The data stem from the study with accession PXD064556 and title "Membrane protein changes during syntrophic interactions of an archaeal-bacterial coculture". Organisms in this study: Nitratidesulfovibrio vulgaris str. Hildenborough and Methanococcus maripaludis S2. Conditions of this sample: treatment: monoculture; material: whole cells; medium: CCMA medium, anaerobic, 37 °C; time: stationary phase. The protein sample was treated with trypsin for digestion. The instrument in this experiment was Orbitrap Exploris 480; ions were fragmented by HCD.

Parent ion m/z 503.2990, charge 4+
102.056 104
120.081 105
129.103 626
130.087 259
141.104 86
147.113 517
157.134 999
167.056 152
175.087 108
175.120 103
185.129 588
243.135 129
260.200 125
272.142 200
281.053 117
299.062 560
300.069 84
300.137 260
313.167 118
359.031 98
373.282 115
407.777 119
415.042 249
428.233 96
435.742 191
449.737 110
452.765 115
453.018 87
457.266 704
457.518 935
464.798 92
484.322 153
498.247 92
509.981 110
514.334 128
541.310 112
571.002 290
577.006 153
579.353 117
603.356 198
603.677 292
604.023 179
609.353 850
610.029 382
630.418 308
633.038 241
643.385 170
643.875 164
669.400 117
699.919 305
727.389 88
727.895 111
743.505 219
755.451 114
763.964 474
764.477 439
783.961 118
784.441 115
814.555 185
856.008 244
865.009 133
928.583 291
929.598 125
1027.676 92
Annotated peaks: y1 (147.113); y2 (260.200); y3 (373.282); y5 (630.418); y6 (743.505); y7 (814.555); y7^2 (407.777); y8 (928.583); y8^2 (464.798); y9 (1027.676); y9^2 (514.334); y11^2 (643.385); y12^2 (699.919); y13^2 (763.964); y14^2 (865.009); y14^3 (577.006); y15^3 (609.353); y15^4 (457.266); y16^3 (633.038); b2 (185.129); y1-18 (129.103); y1-17 (130.087); y4-18 (484.322); y13-17^2 (755.451); y14-18^2 (856.008); a2 (157.134); int(IE) (243.135); int(PW[+15.9949]-28) (272.142); int(PW[+15.9949]) (300.137); int(PW[+15.9949]K) (428.233); E immonium (102.056); y15^4 M+1 (457.518)
Peptide: IAPW[+15.9949]KIEEVNALKELLK
ID confidence: leaning
Could also be: IAP[+15.9949]WKIEEVNALKELLK (doubtful)
The site of the modification is ambiguous.
Protein's organism: Methanococcus maripaludis